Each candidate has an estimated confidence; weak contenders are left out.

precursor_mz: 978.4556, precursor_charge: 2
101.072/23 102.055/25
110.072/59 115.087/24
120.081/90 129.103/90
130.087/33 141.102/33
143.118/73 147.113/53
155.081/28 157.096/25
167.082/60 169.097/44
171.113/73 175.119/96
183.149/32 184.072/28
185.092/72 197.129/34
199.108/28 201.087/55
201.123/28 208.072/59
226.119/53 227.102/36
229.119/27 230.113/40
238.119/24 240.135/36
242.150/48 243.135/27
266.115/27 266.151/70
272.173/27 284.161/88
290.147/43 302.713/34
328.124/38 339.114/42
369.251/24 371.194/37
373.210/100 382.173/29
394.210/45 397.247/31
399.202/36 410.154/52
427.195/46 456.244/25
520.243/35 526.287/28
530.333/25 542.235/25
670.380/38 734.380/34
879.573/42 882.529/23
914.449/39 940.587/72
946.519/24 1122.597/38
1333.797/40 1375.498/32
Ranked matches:
* S[Phospho]GSNVEENILVTLM[Oxidation]PEK (0.60)
* SGS[Phospho]NVEENILVTLM[Oxidation]PEK (0.30)
These differ only in where the modification sits.
Measured neutral mass: 1954.897 Da
Identified fragments, taking the likeliest candidate:
imm(E) 102.055
y1-H2O 129.103
y1-NH3 130.087
y1 147.113
b4-H3PO4 328.124
y3 373.210
b5-H3PO4 427.195
y4-CH4SO 456.244
y4 520.243
y6-CH4SO 670.380
y6 734.380
y8-CH4SO 882.529
y8 946.519

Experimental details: Organism(s): Neurospora crassa. Enzyme used for proteolysis: trypsin. The data come from Q Exactive.